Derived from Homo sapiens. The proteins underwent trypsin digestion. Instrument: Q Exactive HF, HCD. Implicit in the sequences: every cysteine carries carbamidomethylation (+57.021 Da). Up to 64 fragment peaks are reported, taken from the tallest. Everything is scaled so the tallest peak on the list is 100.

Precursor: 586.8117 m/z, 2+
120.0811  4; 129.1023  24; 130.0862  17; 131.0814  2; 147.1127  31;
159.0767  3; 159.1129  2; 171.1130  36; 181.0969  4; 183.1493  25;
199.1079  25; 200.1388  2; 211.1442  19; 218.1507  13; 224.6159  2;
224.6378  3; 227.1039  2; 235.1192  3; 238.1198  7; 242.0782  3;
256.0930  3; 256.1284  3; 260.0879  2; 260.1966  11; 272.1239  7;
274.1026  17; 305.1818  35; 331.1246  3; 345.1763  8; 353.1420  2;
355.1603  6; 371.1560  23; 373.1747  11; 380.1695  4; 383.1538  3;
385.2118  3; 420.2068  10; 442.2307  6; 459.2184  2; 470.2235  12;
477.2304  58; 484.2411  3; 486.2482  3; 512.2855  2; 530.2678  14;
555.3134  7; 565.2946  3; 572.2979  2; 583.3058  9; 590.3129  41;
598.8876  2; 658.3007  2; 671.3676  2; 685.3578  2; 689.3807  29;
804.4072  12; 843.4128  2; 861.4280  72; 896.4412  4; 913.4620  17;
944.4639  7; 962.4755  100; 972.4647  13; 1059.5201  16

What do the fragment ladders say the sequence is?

Precursor (2+) at m/z 586.8117: neutral mass 1171.609 Da.

y ions, from the C-terminus, starting at water plus a proton (19.018):
y1 147.1127: +128.0949 = K
y2 218.1507: +71.0380 = A
y3 305.1818: +87.0311 = S
y4 420.2068: +115.0250 = D
y5 477.2304: +57.0236 = G
y6 590.3129: +113.0825 = L/I
y7 689.3807: +99.0678 = V
y8 804.4072: +115.0265 = D
y9 861.4280: +57.0208 = G
y10 962.4755: +101.0475 = T
y11 1059.5201: +97.0446 = P
Step from the last y ion to MH+: 113.10 = L/I

Start at 1.007 (a proton) and follow the b series from the N-terminus:
b2 211.1442: +210.1369 = a gap, perhaps L/I + P
b(n) 484.2411: +273.0969 = a gap, perhaps C(+57.02) + L/I, or S + W
b(n) 583.3058: +99.0647 = V

We match the spectrum to LPTGDVIGDSAK, calculated mass 1171.608 Da. The masses do not tell L from I, so that choice is not read from the ladders.

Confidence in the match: 99%
Annotated peaks: 129.1023: y1-H2O | 130.0862: y1-NH3 | 131.0814: int. TG-CO | 147.1127: y1 | 159.0767: int. TG | 171.1130: int. IG | 181.0969: int. PT-H2O | 183.1493: a2 | 199.1079: int. PT | 200.1388: y2-H2O | 211.1442: b2 | 218.1507: y2 | 238.1198: int. PTG-H2O | 242.0782: int. GDS-H2O | 256.0930: int. TGD-H2O | 256.1284: int. PTG | 260.0879: int. GDS | 272.1239: int. GDV | 274.1026: int. TGD | 305.1818: y3 | 331.1246: int. GDSA | 371.1560: int. PTGD | 420.2068: y4 | 459.2184: y5-H2O | 470.2235: int. PTGDV | 477.2304: y5 | 484.2411: b5 | 530.2678: y11(2+) | 555.3134: a6 | 565.2946: b6-H2O | 572.2979: y6-H2O | 583.3058: b6 | 590.3129: y6 | 671.3676: y7-H2O | 689.3807: y7 | 804.4072: y8 | 843.4128: y9-H2O | 861.4280: y9 | 944.4639: y10-H2O | 962.4755: y10 | 1059.5201: y11